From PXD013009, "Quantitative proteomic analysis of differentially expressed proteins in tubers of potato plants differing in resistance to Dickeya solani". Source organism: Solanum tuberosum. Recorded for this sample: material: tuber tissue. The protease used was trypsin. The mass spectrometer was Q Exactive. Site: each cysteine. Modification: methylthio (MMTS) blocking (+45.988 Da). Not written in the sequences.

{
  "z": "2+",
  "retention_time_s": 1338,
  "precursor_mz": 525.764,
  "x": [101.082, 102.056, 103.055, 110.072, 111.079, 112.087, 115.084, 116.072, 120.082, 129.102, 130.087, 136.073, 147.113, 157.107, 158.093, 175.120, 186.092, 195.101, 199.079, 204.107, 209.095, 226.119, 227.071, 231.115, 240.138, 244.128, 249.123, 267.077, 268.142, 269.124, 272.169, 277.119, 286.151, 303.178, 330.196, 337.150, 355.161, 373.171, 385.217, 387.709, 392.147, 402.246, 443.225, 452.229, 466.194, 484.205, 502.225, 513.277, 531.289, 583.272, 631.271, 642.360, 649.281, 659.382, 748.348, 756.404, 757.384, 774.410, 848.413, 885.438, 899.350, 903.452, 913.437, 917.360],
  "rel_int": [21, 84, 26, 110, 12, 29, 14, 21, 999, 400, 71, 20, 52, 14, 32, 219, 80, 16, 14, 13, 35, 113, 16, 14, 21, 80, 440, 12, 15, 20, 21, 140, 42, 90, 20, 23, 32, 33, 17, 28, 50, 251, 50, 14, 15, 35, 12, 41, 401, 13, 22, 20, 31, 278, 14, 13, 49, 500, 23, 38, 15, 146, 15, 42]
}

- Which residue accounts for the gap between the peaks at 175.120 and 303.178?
  The gap comes to 128.058. The residue that fits is glutamine (Q), residue mass 128.059.

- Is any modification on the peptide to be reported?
  No, none.

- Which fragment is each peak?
  Imm-E at 102.056, Imm-R-NH3 at 112.087, Imm-F at 120.082, y1-H2O at 157.107, y1-NH3 at 158.093, y1 at 175.120, int DK at 244.128, a2 at 249.123, b2 at 277.119, y2-NH3 at 286.151, y2 at 303.178, y5 2+ at 330.196, int EDK-H2O at 355.161, int EDK at 373.171, y3-NH3 at 385.217, y6 2+ at 387.709, b3 at 392.147, y3 at 402.246, y7-H2O 2+ at 443.225, y7 2+ at 452.229, b4-H2O at 502.225, y4-H2O at 513.277, y4 at 531.289, b5-H2O at 631.271, y5-NH3 at 642.360, b5 at 649.281, y5 at 659.382, b6 at 748.348, y6-H2O at 756.404, y6-NH3 at 757.384, y6 at 774.410, y7-H2O at 885.438, y7 at 903.452

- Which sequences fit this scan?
  FEDKEVQR
Estimated probability: 99%

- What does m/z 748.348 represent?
  Assignment for m/z 748.348: b6, i.e. the first 6 residues (FEDKEV), charge 1+.

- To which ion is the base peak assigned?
  Identity of m/z 120.082: Imm-F - the immonium ion of phenylalanine.